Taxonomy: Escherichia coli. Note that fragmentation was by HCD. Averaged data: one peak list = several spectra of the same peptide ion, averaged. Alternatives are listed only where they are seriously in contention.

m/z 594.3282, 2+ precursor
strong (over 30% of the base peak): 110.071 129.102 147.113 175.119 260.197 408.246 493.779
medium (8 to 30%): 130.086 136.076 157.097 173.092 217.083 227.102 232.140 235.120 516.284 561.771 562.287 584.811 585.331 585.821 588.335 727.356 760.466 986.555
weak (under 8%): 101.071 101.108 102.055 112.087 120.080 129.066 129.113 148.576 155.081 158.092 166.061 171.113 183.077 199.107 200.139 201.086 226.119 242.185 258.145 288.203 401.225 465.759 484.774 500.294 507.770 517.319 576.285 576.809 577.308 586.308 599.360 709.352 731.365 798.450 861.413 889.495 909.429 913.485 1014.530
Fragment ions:
* 175.119 = y1
* 517.319 = y4
* 408.246 = y7^2
* 465.759 = y8^2
* 516.284 = y9^2
* 157.097 = b2
* 258.145 = b3
* 158.092 = y1-NH3
* 401.225 = y3-NH3
* 500.294 = y4-NH3
* 599.360 = y5-NH3
* 798.450 = y7-NH3
* 913.485 = y8-NH3
* 1014.530 = y9-NH3
* 507.770 = y9-NH3^2
* 129.102 = a2
* 101.071 = immonium Q
* 112.087 = immonium R-NH3
* 129.113 = immonium R
Top candidate: GVTDAQVVSRR
Est. probability: 0.99
Mods: none | Formula: C48H86N18O17 | From protein: Glycogen synthase (glgA, P0A6U8) | Location: 50-60